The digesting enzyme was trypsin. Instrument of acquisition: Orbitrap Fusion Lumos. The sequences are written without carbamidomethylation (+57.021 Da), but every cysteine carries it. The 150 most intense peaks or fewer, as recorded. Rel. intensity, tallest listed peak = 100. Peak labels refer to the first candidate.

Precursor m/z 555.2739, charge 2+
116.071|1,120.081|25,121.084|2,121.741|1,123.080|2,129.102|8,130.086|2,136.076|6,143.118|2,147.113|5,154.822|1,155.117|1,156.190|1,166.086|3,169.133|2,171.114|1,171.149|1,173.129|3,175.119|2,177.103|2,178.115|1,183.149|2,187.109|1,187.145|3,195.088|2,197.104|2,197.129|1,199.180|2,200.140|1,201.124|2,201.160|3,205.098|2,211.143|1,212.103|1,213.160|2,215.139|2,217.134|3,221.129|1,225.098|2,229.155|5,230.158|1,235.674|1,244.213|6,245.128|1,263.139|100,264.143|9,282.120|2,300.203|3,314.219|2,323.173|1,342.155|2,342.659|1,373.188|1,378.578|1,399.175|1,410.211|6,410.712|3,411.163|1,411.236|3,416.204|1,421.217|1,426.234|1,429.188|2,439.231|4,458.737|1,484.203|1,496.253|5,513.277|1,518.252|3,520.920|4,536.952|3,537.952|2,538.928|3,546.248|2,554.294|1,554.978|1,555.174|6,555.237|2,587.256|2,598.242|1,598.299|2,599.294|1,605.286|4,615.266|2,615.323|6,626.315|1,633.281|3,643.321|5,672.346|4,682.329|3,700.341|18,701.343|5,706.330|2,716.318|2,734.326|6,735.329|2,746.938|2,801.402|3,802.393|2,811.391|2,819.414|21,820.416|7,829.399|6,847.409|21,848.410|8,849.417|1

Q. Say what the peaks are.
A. 166.086 y_1, 263.139 y_2, 410.211 y_3, 215.139 b_2, 439.231 b_4, 496.253 b_5, 643.321 b_6, 700.341 b_7, 847.409 b_8, 245.128 y_2-H2O, 197.129 b_2-H2O, 421.217 b_4-H2O, 682.329 b_7-H2O, 829.399 b_8-H2O, 187.145 a_2, 411.236 a_4, 615.323 a_6, 672.346 a_7, 819.414 a_8, 177.103 internal GF-CO, 195.088 internal HG, 197.104 internal SH-CO, 205.098 internal GF, 225.098 internal SH, 282.120 internal SHG, 342.155 internal HGF, 399.175 internal HGFG, 429.188 internal SHGF, 120.081 imm. F, 121.084 imm. F M+1, 264.143 y_2 M+1, 701.343 b_7 M+1, 820.416 a_8 M+1, 848.410 b_8 M+1, 849.417 b_8 M+2

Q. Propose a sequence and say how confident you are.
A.
1. LTSHGFGFPF (99%)

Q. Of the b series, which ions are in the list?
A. b2, b4, b5, b6, b7 and b8.

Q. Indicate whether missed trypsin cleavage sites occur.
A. None present.